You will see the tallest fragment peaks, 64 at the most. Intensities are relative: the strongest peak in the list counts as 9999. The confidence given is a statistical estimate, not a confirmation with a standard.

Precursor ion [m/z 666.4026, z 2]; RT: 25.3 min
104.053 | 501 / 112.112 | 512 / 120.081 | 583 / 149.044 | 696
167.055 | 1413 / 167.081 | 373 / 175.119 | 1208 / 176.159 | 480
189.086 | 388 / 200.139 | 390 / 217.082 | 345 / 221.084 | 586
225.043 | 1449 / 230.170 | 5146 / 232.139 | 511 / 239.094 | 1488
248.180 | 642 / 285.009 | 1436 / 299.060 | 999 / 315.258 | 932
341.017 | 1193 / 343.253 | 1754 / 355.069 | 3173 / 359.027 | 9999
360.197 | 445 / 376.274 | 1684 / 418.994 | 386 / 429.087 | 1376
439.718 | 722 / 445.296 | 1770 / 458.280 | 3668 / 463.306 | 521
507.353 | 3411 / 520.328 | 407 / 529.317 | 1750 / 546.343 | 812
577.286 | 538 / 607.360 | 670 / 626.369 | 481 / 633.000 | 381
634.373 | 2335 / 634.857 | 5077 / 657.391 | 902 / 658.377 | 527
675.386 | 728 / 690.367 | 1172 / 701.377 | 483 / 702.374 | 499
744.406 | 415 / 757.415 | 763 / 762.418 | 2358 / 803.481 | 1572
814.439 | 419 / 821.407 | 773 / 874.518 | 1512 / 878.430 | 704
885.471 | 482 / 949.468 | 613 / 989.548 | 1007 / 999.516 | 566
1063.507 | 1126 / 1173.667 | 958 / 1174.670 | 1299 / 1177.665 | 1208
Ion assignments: cleaved tag = 230.170, a1 = 315.258, b1 = 343.253, y1 = 376.274, y2-H2O = 445.296, b2 = 458.280, y2 = 463.306, y3 = 520.328, b3 = 529.317, y4 = 607.360, b4 = 626.369, precursor-H2O 2+ = 657.391, y6 = 803.481, y7 = 874.518, y8 = 989.548
Candidate: (tmt)-IDAPVSGSK(tmt)
ID confidence: firm
Mods: a TMT 6/10/11-plex tag on the N-terminus and a TMT 6/10/11-plex tag on K9 | Formula: C53[13C]8H104N12[15N]2O18 | Theoretical neutral mass: 1330.7862 Da | Explained intensity: 29% | Bonds covered: 8 of 8 | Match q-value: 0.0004 | Precursor neutral mass: 1330.791 Da | Peptide ends: one end was not made by the enzyme | Order not shown by the fragments: none

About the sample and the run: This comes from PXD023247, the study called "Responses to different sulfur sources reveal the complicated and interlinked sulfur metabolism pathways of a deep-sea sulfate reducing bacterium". The analysed material came from Oceanidesulfovibrio marinus. The sample: run type: fraction series; strain: CS1; material: cells. Enzymatic digestion was performed using trypsin. Acquired on Q Exactive Plus with HCD.